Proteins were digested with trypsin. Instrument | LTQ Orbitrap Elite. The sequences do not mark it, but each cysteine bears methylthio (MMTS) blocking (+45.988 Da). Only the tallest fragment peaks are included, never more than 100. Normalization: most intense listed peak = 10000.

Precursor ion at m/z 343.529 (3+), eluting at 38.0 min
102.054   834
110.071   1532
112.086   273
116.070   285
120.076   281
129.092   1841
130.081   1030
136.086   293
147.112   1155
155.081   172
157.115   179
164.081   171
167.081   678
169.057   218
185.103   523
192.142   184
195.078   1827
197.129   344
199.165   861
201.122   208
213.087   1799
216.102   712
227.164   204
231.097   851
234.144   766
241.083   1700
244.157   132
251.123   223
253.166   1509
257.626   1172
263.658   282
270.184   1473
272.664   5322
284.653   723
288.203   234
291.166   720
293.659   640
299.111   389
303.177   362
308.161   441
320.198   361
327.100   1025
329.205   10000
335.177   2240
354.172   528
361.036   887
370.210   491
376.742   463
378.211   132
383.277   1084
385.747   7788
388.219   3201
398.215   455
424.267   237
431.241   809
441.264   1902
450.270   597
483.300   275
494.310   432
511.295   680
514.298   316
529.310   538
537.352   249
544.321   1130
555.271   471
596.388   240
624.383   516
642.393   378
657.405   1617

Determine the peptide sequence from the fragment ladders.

With a charge of 3+, the precursor at m/z 343.529 amounts to 1027.565 Da as a neutral molecule.

y series read C-terminus first; origin at water plus a proton (19.018):
y1 147.112: +128.094 = K
y2 234.144: +87.032 = S
y3 291.166: +57.022 = G
y4 388.219: +97.053 = P
y5 544.321: +156.102 = R
y6 657.405: +113.084 = L/I
Remainder from the last y ion to MH+: 371.17 = an unresolved gap

Together the steps give [gap 371.17]LRPGSK, with each open stretch written as its mass. Mass does not tell L from I, so L stands for either.

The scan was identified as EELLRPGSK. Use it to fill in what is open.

The gap of 371.17 is EEL, calculated 371.169.
Peptide mass: 1027.566 Da (calculated).

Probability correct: 99%
Assignments:
y6^2+	329.21
y7^2+	385.75
y5^2+	272.66
y4	388.22
y8-H2O^2+	441.26
b2-H2O	241.08
y6	657.41
y1	147.11
y5	544.32
LLR internal	383.28
a2	231.10
a1	102.05
y2	234.14
y3	291.17
y8^2+	450.27
y4-H2O	370.21
y7-H2O^2+	376.74
RPGS internal	398.22
y6-H2O^2+	320.20
y5-H2O^2+	263.66
Imm-R-NH3	112.09
LRPG internal	424.27
PG internal	155.08